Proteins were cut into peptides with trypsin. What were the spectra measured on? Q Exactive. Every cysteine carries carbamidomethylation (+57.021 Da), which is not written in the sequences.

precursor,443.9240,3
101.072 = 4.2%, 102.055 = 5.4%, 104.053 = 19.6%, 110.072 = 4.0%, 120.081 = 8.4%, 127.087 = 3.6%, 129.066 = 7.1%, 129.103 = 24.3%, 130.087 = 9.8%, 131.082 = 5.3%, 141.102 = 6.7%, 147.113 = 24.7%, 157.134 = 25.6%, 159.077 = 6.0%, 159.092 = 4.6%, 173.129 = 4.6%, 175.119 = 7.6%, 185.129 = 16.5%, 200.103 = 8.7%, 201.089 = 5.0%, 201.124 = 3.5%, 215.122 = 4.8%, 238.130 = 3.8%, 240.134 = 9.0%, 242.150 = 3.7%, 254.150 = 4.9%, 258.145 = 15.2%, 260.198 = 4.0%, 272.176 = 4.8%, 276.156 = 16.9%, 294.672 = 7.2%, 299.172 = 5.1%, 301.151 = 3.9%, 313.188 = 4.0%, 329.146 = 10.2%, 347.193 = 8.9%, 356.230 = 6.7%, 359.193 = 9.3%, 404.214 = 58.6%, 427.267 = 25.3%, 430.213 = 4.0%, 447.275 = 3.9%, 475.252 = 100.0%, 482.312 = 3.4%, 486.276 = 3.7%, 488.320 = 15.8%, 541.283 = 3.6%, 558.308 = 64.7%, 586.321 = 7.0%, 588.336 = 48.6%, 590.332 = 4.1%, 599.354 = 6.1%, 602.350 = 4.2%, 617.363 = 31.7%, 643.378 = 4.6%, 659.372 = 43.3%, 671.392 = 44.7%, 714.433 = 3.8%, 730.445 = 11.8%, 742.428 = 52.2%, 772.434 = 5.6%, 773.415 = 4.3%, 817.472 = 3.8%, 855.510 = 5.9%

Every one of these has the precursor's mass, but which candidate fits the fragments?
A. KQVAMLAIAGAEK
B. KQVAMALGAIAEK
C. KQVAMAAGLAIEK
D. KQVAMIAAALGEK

Final answer: A, KQVAMLAIAGAEK. The counts of b and y ions that match are 15 for A, 10 for B, 6 for C and 11 for D.

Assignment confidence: firm, 99%
Peaks accounted for:
m/z 147.113: y1
m/z 276.156: y2
m/z 347.193: y3
m/z 404.214: y4
m/z 475.252: y5
m/z 238.130: y5++
m/z 588.336: y6
m/z 294.672: y6++
m/z 659.372: y7
m/z 356.230: b3
m/z 427.267: b4
m/z 558.308: b5
m/z 671.392: b6
m/z 742.428: b7
m/z 855.510: b8
m/z 129.103: y1-H2O
m/z 130.087: y1-NH3
m/z 258.145: y2-H2O
m/z 240.134: b2-NH3
m/z 120.081: b2-H2O++
m/z 541.283: b5-NH3
m/z 714.433: a7
m/z 129.066: int AG
m/z 157.134: int LA-CO
m/z 185.129: int LA
m/z 200.103: int AGA
m/z 201.089: int AE
m/z 242.150: int IAG
m/z 299.172: int QVA
m/z 313.188: int AIAG
m/z 329.146: int AGAE
m/z 430.213: int QVAM
m/z 101.072: imm. Q
m/z 102.055: imm. E
m/z 104.053: imm. M